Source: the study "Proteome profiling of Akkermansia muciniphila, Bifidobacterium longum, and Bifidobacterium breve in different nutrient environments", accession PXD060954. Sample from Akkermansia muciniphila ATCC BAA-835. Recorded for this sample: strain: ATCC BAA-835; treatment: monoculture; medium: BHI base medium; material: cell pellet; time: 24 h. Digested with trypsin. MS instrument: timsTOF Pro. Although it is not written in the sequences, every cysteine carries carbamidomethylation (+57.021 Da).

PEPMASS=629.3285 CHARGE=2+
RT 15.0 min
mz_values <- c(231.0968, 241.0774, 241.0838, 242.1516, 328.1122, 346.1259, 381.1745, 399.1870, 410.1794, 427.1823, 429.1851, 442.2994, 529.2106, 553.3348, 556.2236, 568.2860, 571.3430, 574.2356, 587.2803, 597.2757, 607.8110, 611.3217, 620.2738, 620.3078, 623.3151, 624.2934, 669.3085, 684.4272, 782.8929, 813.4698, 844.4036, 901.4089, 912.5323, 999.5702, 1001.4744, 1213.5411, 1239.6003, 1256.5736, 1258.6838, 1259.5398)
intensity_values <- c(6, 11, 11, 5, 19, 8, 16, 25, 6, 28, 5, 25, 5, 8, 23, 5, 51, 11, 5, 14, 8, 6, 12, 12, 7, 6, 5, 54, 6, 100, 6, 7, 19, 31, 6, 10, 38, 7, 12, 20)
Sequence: EESVEIEPVVK
Confidence: almost certain, 99%
Modifications: none; Molecular formula: C55H92N12O21; Precursor error: -6.0 ppm; Intensity explained: 60%; Backbone bonds with an ion: 6 of 10; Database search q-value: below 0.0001; Observed mass: 1256.642 Da
Peak labels: 231.0968 a2, 241.0838 b2-H2O, 328.1122 b3-H2O, 346.1259 b3, 427.1823 b4-H2O, 442.2994 y4, 553.3348 y5-H2O, 556.2236 b5-H2O, 571.3430 y5, 574.2356 b5, 669.3085 b6-H2O, 684.4272 y6, 813.4698 y7, 912.5323 y8, 999.5702 y9